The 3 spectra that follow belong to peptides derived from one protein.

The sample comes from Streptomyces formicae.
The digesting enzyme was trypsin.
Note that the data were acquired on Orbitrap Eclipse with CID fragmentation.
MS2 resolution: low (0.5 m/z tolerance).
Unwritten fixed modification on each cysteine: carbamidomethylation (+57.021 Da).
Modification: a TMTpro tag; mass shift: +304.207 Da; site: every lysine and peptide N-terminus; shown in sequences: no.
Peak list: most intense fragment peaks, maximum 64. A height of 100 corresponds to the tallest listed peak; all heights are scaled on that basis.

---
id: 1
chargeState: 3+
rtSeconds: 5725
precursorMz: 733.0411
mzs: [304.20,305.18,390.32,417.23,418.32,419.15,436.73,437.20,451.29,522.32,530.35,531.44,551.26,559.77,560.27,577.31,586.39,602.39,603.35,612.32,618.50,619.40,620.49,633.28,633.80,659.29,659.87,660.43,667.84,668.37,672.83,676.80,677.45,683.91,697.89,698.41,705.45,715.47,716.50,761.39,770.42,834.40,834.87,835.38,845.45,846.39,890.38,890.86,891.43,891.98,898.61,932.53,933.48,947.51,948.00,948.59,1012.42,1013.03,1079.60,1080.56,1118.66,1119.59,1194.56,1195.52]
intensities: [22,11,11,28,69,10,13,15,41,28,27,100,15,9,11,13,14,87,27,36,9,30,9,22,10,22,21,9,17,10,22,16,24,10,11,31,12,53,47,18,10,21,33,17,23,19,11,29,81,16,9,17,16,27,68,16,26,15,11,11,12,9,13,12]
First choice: NTGPSELDFSWEILER (confident)
Annotation: y(2) (304.20), y(3) (417.23), y(4) (530.35), y(8)-H2O^2+ (531.44), b(8)^2+ (559.77), b(3) (577.31), b(9)^2+ (633.28), y(5) (659.29), b(10)-H2O^2+ (667.84), b(10)^2+ (676.80), b(5) (761.39), b(12)^2+ (834.87), y(6) (845.45), b(6) or y(15)^2+ (890.38), b(13)^2+ (891.43), y(7) (932.53), b(14)^2+ (947.51), y(8) (1079.60), b(8) (1118.66), b(8) M+1 (1119.59), y(9) (1194.56), y(9) M+1 (1195.52)

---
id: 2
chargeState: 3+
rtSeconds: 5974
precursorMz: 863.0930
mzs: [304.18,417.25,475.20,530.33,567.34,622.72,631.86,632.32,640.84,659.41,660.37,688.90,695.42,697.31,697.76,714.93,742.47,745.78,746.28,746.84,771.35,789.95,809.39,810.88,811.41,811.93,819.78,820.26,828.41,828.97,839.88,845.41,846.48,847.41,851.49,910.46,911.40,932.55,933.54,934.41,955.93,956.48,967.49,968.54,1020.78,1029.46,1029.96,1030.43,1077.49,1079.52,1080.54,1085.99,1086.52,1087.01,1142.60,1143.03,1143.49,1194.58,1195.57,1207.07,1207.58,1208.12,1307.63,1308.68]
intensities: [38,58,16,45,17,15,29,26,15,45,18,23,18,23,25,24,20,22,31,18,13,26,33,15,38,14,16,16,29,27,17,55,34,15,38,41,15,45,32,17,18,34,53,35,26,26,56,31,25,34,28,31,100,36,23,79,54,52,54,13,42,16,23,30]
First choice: ADGFNTGPSELDFSWEILER (confident)
Annotation: y(2) (304.18), y(3) (417.25), y(4) (530.33), b(10)-H2O^2+ (631.86), b(10)^2+ (640.84), y(5) (659.41), y(5) M+1 (660.37), b(4) (695.42), b(11)^2+ (697.76), b(5) (809.39), y(13)^2+ (810.88), b(13)^2+ or y(6)-NH3 (828.41), y(14)^2+ (839.88), y(6) (845.41), y(6) M+1 (846.48), b(6) (910.46), b(6) M+1 (911.40), y(7) (932.55), y(7) M+1 (933.54), b(15)-H2O^2+ (955.93), b(7) (967.49), b(7) M+1 (968.54), y(17)^2+ or b(16)-H2O^2+ (1020.78), b(16)^2+ (1029.96), y(8) (1079.52), y(8) M+1 (1080.54), b(17)^2+ (1085.99), b(18)^2+ (1143.03), y(9) (1194.58), b(19)^2+ (1207.58), y(10) (1307.63)

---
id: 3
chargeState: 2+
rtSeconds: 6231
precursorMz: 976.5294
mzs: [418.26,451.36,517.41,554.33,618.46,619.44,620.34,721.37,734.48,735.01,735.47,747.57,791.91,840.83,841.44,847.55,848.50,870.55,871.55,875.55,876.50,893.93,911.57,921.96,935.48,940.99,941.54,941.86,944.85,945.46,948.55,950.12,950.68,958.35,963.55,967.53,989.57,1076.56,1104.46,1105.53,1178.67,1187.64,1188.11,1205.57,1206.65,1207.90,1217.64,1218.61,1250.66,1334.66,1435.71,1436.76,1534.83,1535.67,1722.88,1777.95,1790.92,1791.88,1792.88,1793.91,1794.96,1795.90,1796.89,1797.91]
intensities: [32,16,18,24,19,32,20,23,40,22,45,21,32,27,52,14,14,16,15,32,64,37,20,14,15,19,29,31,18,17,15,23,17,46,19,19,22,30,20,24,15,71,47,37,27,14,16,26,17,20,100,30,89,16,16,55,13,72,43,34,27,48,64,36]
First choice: LVTEELCTWILDR (confident)
Annotation: b(1) (418.26), b(2) (517.41), b(3) (618.46), b(4) (747.57), b(5) (876.50), y(7)-H2O (945.46), y(7) (963.55), prec-H2O^2+ (967.53), b(6) (989.57), y(8) (1076.56), y(9) (1205.57), y(9) M+1 (1206.65), b(8) (1250.66), y(10) (1334.66), y(11) (1435.71), b(9) (1436.76), y(12) (1534.83), y(12) M+1 (1535.67), b(12) (1777.95)

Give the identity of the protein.
DUF676 domain-containing protein (KY5_3666, A0A291QB45).

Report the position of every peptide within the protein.
ADGFNTGPSELDFSWEILER (70-89), NTGPSELDFSWEILER (74-89), LVTEELCTWILDR (399-411).

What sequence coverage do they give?
33 of 413 residues (8%).